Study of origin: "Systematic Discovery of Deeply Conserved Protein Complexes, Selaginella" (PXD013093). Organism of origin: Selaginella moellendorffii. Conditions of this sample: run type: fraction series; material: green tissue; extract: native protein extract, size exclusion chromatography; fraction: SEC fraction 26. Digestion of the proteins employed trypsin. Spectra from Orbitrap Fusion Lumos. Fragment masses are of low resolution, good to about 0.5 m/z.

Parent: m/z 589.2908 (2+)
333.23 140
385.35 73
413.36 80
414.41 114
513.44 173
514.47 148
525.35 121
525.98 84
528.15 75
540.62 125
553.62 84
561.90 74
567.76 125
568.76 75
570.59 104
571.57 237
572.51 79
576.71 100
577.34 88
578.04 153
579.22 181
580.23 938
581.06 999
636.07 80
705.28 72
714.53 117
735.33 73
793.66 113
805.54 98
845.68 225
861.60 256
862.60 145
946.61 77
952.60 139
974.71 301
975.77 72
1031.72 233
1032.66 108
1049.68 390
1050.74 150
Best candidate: KPFDEIDADK (99%)
Modifications: none
Elemental formula: C52H80N12O19
Precursor mass error: +0.7 ppm
Backbone bonds with an ion: 5 of 9
Neutral mass: 1176.567 Da
Order not shown by the fragments: D4-D7, A8-D9
Interpreted peaks: 333.23 (y3) | 805.54 (y7) | 952.60 (y8) | 1049.68 (y9) | 525.35 (y9^2+) | 845.68 (b7) | 1031.72 (b9) | 580.23 (precursor-18^2+) | 1032.66 (b9 iso1) | 1050.74 (y9 iso1)